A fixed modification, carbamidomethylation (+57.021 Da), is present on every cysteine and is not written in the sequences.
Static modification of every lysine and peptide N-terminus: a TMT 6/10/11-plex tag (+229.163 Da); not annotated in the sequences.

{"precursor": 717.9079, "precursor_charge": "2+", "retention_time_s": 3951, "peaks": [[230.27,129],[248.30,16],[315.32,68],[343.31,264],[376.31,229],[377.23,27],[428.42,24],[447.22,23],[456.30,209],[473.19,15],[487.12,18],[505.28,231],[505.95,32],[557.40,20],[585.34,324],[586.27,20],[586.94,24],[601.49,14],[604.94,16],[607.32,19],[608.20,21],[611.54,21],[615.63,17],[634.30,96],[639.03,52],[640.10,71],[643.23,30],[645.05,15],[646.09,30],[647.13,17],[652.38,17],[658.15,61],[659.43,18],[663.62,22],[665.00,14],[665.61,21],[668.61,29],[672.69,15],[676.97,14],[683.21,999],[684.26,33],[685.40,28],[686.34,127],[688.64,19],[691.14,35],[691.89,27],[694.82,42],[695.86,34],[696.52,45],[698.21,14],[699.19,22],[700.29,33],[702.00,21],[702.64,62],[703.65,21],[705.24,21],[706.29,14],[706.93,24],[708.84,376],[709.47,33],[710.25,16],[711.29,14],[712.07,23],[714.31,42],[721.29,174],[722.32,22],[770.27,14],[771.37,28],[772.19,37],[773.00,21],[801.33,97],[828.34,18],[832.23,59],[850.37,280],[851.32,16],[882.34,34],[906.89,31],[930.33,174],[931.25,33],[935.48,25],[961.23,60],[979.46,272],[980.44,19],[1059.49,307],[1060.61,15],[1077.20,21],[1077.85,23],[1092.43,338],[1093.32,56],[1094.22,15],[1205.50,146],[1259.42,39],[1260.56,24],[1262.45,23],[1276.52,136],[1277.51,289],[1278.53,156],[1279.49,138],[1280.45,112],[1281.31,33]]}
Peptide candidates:
  LLEESEEK | 99%
PTMs: only the fixed ones
Chemical formula: C57[13C]8H109N11[15N]2O22
Calculated monoisotopic mass: 1433.8019 Da
Matched intensity: 50%
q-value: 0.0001
From protein: MCG1034862 (Pigbos1, A0A5F8MPY0)
Position in protein: 45-52
Organism: Mus musculus
Measured neutral mass: 1433.801 Da
Order not shown by the fragments: none
Marked peaks: {"315.32": "a1", "343.31": "b1", "376.31": "y1", "377.23": "y1 isotope", "428.42": "a2", "456.30": "b2", "505.28": "y2", "557.40": "a3", "585.34": "b3", "586.27": "b3 isotope", "634.30": "y3", "686.34": "a4", "708.84": "prec-H2O^2", "714.31": "b4", "721.29": "y4", "722.32": "y4 isotope", "801.33": "b5", "850.37": "y5", "851.32": "y5 isotope", "930.33": "b6", "931.25": "b6 isotope", "979.46": "y6", "980.44": "y6 isotope", "1059.49": "b7", "1060.61": "b7 isotope", "1092.43": "y7", "1093.32": "y7 isotope"}

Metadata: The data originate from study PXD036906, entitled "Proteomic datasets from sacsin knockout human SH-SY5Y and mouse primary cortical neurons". Material from Mus musculus was analysed. Digestion of the proteins employed trypsin. Precursors were fragmented using CID. Fragment tolerance: 0.5 m/z.